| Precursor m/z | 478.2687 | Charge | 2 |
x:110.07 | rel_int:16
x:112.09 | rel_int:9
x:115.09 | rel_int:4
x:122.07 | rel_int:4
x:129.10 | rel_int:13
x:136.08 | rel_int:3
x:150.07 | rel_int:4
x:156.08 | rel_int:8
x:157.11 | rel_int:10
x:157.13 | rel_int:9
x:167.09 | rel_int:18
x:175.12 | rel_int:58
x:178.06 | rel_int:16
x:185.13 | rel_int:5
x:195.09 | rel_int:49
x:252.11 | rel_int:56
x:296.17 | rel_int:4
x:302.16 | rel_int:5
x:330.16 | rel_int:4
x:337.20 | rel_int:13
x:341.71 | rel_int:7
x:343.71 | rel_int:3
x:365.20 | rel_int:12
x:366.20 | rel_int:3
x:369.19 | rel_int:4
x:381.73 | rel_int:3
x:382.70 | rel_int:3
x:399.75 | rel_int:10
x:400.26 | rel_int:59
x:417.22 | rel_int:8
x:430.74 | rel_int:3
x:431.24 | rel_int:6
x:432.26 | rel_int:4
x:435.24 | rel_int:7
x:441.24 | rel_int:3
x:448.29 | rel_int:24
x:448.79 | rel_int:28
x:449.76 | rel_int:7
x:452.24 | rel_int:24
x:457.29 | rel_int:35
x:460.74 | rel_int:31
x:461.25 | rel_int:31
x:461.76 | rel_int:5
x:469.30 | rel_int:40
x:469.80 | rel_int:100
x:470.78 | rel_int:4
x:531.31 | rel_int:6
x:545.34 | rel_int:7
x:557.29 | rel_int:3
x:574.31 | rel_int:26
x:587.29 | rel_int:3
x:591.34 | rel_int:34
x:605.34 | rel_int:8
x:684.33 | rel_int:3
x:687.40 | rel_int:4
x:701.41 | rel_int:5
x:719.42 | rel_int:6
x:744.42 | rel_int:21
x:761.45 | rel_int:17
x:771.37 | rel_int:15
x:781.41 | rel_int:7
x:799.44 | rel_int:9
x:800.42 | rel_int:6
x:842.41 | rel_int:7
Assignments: y1 +R = 175.12, y4 +PYR = 591.34, y4²⁺ = 296.17, y6 +GI = 761.45, y7²⁺ +H = 449.76, b2 +GH = 195.09, b3 +G = 252.11, b4 +I = 365.20, b7 +PYR = 781.41, y1-H2O = 157.11, y4-NH3 = 574.31, y5-NH3 = 687.40, y6-NH3 = 744.42, y7-NH3²⁺ = 441.24, b7-NH3²⁺ = 382.70, a2 = 167.09, a4 = 337.20, int. PYR = 417.22, H immonium = 110.07, R-NH3 immonium = 112.09, Y immonium = 136.08
Rank 1: GHGIPYRR
ID confidence: 0.98
Could also be: none close
Modified residues: none | Calculated mass: 954.5148 Da | Precursor mass error: +8.4 ppm | Cleavages seen: 5 of 7 | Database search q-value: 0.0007 | Species: Acididesulfobacillus acetoxydans | Order not shown by the fragments: P5-R7

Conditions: Sample: Acididesulfobacillus acetoxydans. Conditions of this sample: strain: DSM 29876; material: cells; medium: anoxic basal medium with glycerol and yeast extract; time: mid-exponential phase; treatment: nitrate as electron acceptor (20 mM nitrate). Proteins were digested with trypsin. Fragmentation: HCD; instrument: Orbitrap Exploris 480.